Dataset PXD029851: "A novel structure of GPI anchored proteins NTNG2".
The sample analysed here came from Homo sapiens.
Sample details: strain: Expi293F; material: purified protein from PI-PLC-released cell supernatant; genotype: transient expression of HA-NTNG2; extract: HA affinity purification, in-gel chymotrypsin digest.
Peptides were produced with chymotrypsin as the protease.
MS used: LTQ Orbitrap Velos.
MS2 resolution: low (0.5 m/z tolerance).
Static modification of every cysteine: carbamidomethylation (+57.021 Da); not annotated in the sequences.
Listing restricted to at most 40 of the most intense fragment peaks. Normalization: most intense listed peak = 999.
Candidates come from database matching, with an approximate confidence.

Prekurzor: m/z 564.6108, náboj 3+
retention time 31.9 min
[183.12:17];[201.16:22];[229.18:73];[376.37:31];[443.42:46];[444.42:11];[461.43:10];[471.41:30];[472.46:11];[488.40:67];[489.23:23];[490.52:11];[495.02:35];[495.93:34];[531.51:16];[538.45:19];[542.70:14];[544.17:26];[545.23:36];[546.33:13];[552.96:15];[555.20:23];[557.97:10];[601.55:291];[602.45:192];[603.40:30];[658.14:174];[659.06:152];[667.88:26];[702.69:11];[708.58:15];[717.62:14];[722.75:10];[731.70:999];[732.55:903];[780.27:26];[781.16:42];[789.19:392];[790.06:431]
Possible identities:
- IDFLNVVTCVSCKH (99%)
Modifications: only the fixed ones
Precursor mass error: -3.9 ppm
Matched intensity: 15%
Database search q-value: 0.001
From protein: Netrin-G2 (NTNG2, Q96CW9)
Residues: 365-378
Measured neutral mass: 1690.811 Da
Termini: one end was not made by the enzyme
Stretches of unproven order: L4-N5, V6-H14
Annotation:
545.23,y9++
790.06,y13++
229.18,b2
376.37,b3
471.41,b4-H2O
201.16,a2
472.46,b4-H2O isotope